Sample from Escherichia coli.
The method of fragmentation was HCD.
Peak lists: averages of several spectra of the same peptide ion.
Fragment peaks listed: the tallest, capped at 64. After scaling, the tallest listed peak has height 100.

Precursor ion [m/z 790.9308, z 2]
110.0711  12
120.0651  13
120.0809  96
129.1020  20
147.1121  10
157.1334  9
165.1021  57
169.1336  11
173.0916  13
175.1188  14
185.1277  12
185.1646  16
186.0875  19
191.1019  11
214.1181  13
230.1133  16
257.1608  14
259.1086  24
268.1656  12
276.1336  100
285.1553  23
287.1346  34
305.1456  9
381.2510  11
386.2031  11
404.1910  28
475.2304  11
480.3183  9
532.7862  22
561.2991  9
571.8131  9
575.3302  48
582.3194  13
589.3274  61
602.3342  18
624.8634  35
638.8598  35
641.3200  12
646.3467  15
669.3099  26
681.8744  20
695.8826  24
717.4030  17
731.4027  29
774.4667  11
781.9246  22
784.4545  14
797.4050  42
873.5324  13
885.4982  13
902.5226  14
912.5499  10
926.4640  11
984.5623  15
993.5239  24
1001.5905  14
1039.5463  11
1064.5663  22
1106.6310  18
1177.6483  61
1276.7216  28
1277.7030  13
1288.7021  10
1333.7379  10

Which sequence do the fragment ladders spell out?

Taking the precursor at m/z 790.9308 with its charge of 2+, we get a neutral mass of 1579.847 Da.

y ladder, starting at 19.018 for water plus a proton, read from the C-terminus:
y1 120.0651: +101.0473 = T
y2 191.1019: +71.0368 = A
y ion 305.1456: +114.0437 = a gap consistent with N, or G + G
y ion 784.4545: +479.3089 = a gap that this step does not resolve
y ion 912.5499: +128.0954 = K
y ion 1106.6310: +194.0811 = a gap that could be G + H
Spacing between the final y ion and MH+: 474.22 = a gap that this step does not resolve

b-ion series, N-terminus onward, starting at 1.007 (a proton):
b2 276.1336: +275.1263 = a gap that could be F + Q, or K + M(+15.99)
b3 404.1910: +128.0574 = Q
b4 475.2304: +71.0394 = A
b6 669.3099: +194.0795 = a gap that could be G + H
b7 797.4050: +128.0951 = K
b9 993.5239: +196.1189 = a gap that could be P + V
b10 1064.5663: +71.0424 = A
b11 1177.6483: +113.0820 = L/I
b12 1276.7216: +99.0733 = V
b13 1333.7379: +57.0163 = G
Last b ion to MH+ minus water: 229.11 = a gap that could be Q + T

Given the precursor mass, the b ion at 1333.7379 and the y ion at 191.1019 break bonds that are 57.02 apart: G

Putting the steps together: [275.1263 Da]QA[194.0795 Da]K[196.1189 Da]ALVGGAT. This is not a full sequence. I and L are not distinguished.

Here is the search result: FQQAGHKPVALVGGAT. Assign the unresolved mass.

275.1263 Da is FQ, whose residues add up to 275.127.
194.0795 Da is GH, whose residues add up to 194.080.
196.1189 Da is PV, whose residues add up to 196.121.
Total: 1579.847 Da calculated, 1579.847 Da from the precursor.

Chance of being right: 99%
Fragment annotation: immonium H (110.0711), y1 (120.0651), immonium F (120.0809), AL-CO internal (157.1334), y2-H2O (173.0916), AL internal (185.1277), GGA internal (186.0875), y2 (191.1019), VGG internal (214.1181), y3-H2O (230.1133), b2-NH3 (259.1086), PVA internal (268.1656), b2 (276.1336), VGGA internal (285.1553), y4-H2O (287.1346), y4 (305.1456), PVAL internal (381.2510), y5-H2O (386.2031), b3 (404.1910), b4 (475.2304), PVALV internal (480.3183), b10^2 (532.7862), b11^2 (589.3274), b12^2 (638.8598), a6 (641.3200), b6 (669.3099), b14^2 (695.8826), y15^2 (717.4030), b15^2 (731.4027), prec-H2O^2 (781.9246), y9 (784.4545), b7 (797.4050), y10 (912.5499), b9 (993.5239), b10 (1064.5663), y12 (1106.6310), b11 (1177.6483), b12 (1276.7216), y14-NH3 (1288.7021), b13 (1333.7379)